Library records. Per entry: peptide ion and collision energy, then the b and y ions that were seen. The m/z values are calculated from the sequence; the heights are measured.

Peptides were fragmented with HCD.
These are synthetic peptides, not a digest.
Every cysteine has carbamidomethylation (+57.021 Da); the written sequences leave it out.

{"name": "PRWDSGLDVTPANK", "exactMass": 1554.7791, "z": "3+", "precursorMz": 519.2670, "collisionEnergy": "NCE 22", "m_z": [147.1128, 261.1557, 265.6503, 315.1845, 350.1641, 372.6980, 406.7061, 429.2400, 429.2456, 464.2196, 513.7538, 530.2933, 555.2674, 564.2776, 629.3617, 642.2994, 699.3209, 744.3887, 812.4050, 927.4319, 1026.5004], "abundance": [85, 73, 88, 65, 124, 130, 278, 755, 755, 1000, 548, 926, 148, 438, 341, 99, 384, 550, 211, 351, 52], "ion": ["y1", "y2", "y5²⁺", "y6²⁺", "b6²⁺", "y7²⁺", "b7²⁺", "y8²⁺", "y4", "b8²⁺", "b9²⁺", "y5", "b4", "b10²⁺", "y6", "b5", "b6", "y7", "b7", "b8", "b9"]}

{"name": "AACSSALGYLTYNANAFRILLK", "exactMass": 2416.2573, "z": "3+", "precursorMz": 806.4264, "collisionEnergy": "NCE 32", "m_z": [143.0815, 147.1128, 260.1969, 303.1122, 373.2809, 390.1442, 477.1762, 486.3650, 548.2133, 580.3510, 642.4661, 661.2974, 661.8826, 712.4064, 768.9485, 789.5345, 850.4802, 860.5717, 878.9908, 935.5329, 971.0515, 974.6146, 1014.5675, 1045.6517, 1058.0835, 1138.0988, 1159.6946, 1322.7579, 1423.8057, 1536.8896, 1699.9530, 1756.9745], "abundance": [264, 204, 266, 469, 118, 41, 44, 56, 50, 38, 99, 26, 111, 258, 284, 124, 281, 131, 1000, 520, 341, 277, 323, 284, 455, 90, 458, 368, 564, 263, 61, 129], "ion": ["b2", "y1", "y2", "b3", "y3", "b4", "b5", "y4", "b6", "y10²⁺", "y5", "b7", "y11²⁺", "y12²⁺", "y13²⁺", "y6", "y14²⁺", "y7", "y15²⁺", "y16²⁺", "y17²⁺", "y8", "y18²⁺", "y9", "y19²⁺", "y20²⁺", "y10", "y11", "y12", "y13", "y14", "y15"]}

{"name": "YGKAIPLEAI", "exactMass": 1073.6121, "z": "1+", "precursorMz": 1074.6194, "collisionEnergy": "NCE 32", "m_z": [132.1019, 332.1816, 349.1870, 420.2242, 533.3082, 542.3184, 630.3610, 655.4025, 743.4450, 872.4876, 943.5247], "abundance": [45, 103, 206, 878, 854, 1000, 104, 136, 58, 130, 117], "ion": ["y1", "y3", "b3", "b4", "b5", "y5", "b6", "y6", "b7", "b8", "b9"]}

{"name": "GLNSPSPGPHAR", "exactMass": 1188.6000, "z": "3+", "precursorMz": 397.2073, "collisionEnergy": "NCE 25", "m_z": [171.1128, 175.1190, 240.6375, 246.1561, 269.1483, 285.1557, 317.6746, 361.1906, 372.1878, 409.7170, 453.2330, 510.2545, 537.2892, 634.3420, 721.3740, 818.4268], "abundance": [360, 102, 67, 85, 69, 142, 781, 322, 74, 1000, 377, 207, 84, 678, 187, 296], "ion": ["b2", "y1", "y4²⁺", "y2", "y5²⁺", "b3", "y6²⁺", "y7²⁺", "b4", "y8²⁺", "y9²⁺", "y10²⁺", "y5", "y6", "y7", "y8"]}

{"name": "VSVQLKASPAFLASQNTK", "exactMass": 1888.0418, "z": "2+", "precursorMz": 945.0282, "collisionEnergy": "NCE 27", "m_z": [147.1128, 248.1605, 362.2034, 414.2347, 490.2620, 490.2640, 527.3188, 577.2940, 648.3311, 655.4138, 726.4509, 738.4145, 761.4152, 802.4437, 813.4828, 851.9780, 895.4940, 908.4836, 1076.5735, 1128.6411, 1163.6055, 1234.6426, 1241.7252, 1362.7375], "abundance": [38, 53, 97, 296, 57, 57, 393, 204, 331, 145, 542, 174, 160, 284, 537, 276, 66, 91, 938, 68, 661, 1000, 58, 437], "ion": ["y1", "y2", "y3", "b4", "y4", "y9²⁺", "b5", "y5", "y6", "b6", "b7", "y14²⁺", "y7", "y15²⁺", "b8", "y16²⁺", "y17²⁺", "y8", "y10", "b11", "y11", "y12", "b12", "y13"]}

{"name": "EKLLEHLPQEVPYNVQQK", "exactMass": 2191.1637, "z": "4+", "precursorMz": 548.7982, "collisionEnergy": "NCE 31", "m_z": [147.1128, 258.1448, 275.1714, 371.2289, 403.2299, 406.5557, 432.2529, 438.7323, 480.7793, 502.2984, 527.2791, 544.8086, 552.7878, 609.3299, 616.3413, 658.8641, 707.3904, 750.4145, 779.4046, 863.4985, 876.4574, 1217.6525], "abundance": [98, 139, 82, 27, 166, 32, 40, 566, 37, 307, 120, 404, 44, 1000, 615, 398, 44, 32, 288, 156, 815, 33], "ion": ["y1", "b2", "y2", "b3", "y3", "b10³⁺", "b7²⁺", "y7²⁺", "b8²⁺", "y4", "y13³⁺", "b9²⁺", "y9²⁺", "b10²⁺", "y5", "b11²⁺", "b12²⁺", "b6", "y6", "b7", "y7", "b10"]}

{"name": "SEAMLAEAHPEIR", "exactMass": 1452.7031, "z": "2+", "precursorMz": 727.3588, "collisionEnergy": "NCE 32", "m_z": [175.1190, 217.0819, 288.1190, 288.2030, 361.7008, 419.1595, 426.2221, 461.7407, 514.2984, 518.2827, 532.2435, 583.8030, 603.2807, 619.3215, 651.3573, 683.8428, 722.3944, 732.3232, 803.3604, 851.4370, 922.4741, 940.4193, 1035.5582, 1037.4720, 1166.5986, 1237.6357], "abundance": [114, 418, 1000, 241, 12, 245, 31, 112, 598, 125, 67, 108, 45, 167, 345, 19, 393, 38, 35, 443, 918, 71, 452, 11, 141, 79], "ion": ["y1", "b2", "b3", "y2", "y6²⁺", "b4", "y7²⁺", "y8²⁺", "y4", "y9²⁺", "b5", "y10²⁺", "b6", "y11²⁺", "y5", "y12²⁺", "y6", "b7", "b8", "y7", "y8", "b9", "y9", "b10", "y10", "y11"]}

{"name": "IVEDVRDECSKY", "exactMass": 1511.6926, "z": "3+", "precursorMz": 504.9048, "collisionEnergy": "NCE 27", "m_z": [182.0812, 213.1598, 310.1761, 397.2082, 457.2293, 528.7426, 557.2388, 586.2560, 650.7773, 666.3167, 686.2814, 700.3115, 801.3083], "abundance": [147, 145, 27, 10, 20, 259, 27, 65, 1000, 18, 60, 611, 15], "ion": ["y1", "b2", "y2", "y3", "b4", "y8²⁺", "y4", "y9²⁺", "y10²⁺", "b11²⁺", "y5", "y11²⁺", "y6"]}

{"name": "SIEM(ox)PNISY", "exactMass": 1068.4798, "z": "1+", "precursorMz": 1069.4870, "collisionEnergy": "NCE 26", "m_z": [201.1234, 269.1132, 330.1660, 382.1973, 477.2014, 496.2402, 574.2542, 593.2930, 688.2971, 740.3284, 801.3811, 869.3710, 888.4131], "abundance": [33, 8, 83, 16, 256, 11, 15, 1000, 156, 124, 488, 44, 138], "ion": ["b2", "y2", "b3", "y3", "b4", "y4", "b5", "y5", "b6", "y6", "b7", "y7", "b8"]}